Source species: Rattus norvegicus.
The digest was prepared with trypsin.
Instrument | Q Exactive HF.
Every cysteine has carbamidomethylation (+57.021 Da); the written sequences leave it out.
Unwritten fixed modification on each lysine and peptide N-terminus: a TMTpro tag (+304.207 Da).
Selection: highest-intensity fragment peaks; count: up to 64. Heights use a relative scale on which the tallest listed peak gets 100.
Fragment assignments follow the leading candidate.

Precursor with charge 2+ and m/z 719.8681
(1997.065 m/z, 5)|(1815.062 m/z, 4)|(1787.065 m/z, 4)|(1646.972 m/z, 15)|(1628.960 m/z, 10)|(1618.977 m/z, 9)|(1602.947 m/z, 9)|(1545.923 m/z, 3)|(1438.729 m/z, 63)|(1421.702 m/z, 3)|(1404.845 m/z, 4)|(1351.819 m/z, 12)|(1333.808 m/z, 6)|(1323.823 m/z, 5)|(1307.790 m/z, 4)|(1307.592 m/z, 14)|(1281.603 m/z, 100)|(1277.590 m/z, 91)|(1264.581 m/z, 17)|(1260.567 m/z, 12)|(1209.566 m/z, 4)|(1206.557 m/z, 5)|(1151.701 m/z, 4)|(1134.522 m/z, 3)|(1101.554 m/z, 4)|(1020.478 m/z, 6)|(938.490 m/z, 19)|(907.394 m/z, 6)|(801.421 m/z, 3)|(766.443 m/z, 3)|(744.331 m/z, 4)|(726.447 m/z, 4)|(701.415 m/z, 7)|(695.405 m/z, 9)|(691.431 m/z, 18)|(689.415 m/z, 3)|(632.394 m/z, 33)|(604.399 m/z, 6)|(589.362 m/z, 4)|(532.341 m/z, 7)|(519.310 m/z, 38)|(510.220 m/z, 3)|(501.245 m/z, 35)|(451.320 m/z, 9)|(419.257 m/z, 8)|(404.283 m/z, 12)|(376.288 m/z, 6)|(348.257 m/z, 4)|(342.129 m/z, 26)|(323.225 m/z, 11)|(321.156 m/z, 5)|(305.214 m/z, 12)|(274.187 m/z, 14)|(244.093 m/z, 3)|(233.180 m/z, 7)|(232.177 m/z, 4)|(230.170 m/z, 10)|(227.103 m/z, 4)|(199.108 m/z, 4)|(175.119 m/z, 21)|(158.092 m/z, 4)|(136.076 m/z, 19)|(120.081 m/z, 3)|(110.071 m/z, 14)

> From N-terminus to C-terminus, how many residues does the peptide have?
Number of residues: 9.

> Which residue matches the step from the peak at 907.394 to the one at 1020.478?
The interval measures 113.084 and matches leucine or isoleucine (L/I), residue mass 113.084.

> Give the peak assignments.
136.076	imm. Y
158.092	y1-NH3
175.119	y1
305.214	cleaved tag
321.156	y2-NH3
419.257	b1
501.245	y3
532.341	b2
695.405	b3
744.331	y6
766.443	b4
907.394	y7
938.490	b6
1020.478	y8
1101.554	b7
1438.729	parent

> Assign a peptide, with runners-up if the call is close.
NLYAGDYYR, 0.99

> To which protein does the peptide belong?
Epithelial discoidin domain-containing receptor 1 (Ddr1, Q63474), residues 787 to 795.